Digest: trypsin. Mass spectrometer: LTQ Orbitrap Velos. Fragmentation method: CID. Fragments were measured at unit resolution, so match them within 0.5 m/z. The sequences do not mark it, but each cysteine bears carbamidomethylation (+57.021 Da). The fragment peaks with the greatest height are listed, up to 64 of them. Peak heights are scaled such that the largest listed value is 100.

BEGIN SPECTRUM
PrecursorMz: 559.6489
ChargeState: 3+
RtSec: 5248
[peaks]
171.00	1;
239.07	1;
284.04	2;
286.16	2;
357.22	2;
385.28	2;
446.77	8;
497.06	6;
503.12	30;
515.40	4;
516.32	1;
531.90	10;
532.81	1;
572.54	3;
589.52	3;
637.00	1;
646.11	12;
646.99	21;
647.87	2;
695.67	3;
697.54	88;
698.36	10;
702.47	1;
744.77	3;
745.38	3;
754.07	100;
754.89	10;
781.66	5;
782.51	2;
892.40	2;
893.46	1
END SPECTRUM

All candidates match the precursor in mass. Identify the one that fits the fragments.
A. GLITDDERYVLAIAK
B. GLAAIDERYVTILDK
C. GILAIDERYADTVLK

Chosen: A (GLITDDERYVLAIAK). Matched b and y ions stand at 10 for A, 3 for B and 6 for C.

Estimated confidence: 90%
Peak identities: 515.40 -> y5 | 531.90 -> y9²⁺ | 589.52 -> y10²⁺ | 646.99 -> y11²⁺ | 697.54 -> y12²⁺ | 754.07 -> y13²⁺ | 503.12 -> y13³⁺ | 284.04 -> b3 | 516.32 -> y5 iso1